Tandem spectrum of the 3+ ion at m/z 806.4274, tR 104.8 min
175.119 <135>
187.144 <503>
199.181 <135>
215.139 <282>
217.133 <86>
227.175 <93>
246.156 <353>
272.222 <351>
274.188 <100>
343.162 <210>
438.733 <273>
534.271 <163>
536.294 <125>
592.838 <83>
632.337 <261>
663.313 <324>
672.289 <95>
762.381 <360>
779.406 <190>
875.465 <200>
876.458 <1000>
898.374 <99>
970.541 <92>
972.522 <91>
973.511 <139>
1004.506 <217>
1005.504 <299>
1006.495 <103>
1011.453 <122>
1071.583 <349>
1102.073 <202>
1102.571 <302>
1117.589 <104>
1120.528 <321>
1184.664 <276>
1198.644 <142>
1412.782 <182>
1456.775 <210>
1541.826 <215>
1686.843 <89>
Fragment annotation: 175.12 = y1 | 246.16 = y2 | 632.34 = y6 | 779.41 = y7 | 876.46 = y8 | 438.73 = y8²⁺ | 1005.50 = y9 | 1120.53 = y10 | 1102.07 = y19²⁺ | 215.14 = b2 | 762.38 = b6 | 972.52 = b8 | 1071.58 = b9 | 536.29 = b9²⁺ | 1184.66 = b10 | 592.84 = b10²⁺ | 1412.78 = b12 | 1541.83 = b13 | 187.14 = a2 | 199.18 = int. LL-CO | 227.18 = int. LL | 1102.57 = y19²⁺ 13C
Putative IDs:
  TLFEDRPLVLLDEPFSALDAR (firm)
Mods: none | Elemental formula: C110H173N27O34 | Precursor error: -1.4 ppm | Intensity explained: 68% | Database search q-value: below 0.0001 | From protein: ABC transporter related protein (Pden_0034, A1AY07) | Protein's organism: Paracoccus denitrificans

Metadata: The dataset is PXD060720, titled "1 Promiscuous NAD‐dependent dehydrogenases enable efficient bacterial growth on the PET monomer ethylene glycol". The sample material stems from Paracoccus denitrificans SD1. Conditions of this sample: material: cells. Protease for the digest: trypsin. The mass spectrometer used was Orbitrap Exploris 480, with HCD as the fragmentation method.